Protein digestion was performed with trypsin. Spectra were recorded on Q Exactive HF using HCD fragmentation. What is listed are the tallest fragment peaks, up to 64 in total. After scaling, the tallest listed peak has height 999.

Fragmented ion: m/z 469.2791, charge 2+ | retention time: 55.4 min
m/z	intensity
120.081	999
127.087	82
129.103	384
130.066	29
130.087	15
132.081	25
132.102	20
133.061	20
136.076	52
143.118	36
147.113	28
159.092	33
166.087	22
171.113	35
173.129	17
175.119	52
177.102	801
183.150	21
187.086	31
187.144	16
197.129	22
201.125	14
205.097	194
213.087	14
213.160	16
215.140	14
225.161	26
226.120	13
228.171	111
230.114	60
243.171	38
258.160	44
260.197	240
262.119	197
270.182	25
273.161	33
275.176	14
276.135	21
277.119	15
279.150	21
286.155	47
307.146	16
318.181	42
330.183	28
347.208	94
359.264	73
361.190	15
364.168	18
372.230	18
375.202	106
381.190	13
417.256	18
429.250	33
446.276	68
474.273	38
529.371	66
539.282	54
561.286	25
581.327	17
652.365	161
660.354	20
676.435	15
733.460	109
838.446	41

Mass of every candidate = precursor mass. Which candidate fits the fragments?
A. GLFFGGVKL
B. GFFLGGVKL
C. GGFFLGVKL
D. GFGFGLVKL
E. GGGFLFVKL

The peptide is GFGFGLVKL (D). Matched b and y ions: 5 for A, 5 for B, 6 for C, 8 for D and 3 for E.

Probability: 99%
Peaks accounted for: 132.10 y1, 260.20 y2, 359.26 y3, 529.37 y5, 676.44 y6, 733.46 y7, 205.10 b2, 262.12 b3, 243.17 y2-NH3, 187.09 b2-H2O, 561.29 b6-H2O, 660.35 b7-H2O, 177.10 a2, 143.12 internal-GL-CO, 171.11 internal-GL, 213.16 internal-LV, 228.17 internal-VK, 270.18 internal-GLV, 318.18 internal-FGL, 375.20 internal-GFGL, 120.08 imm F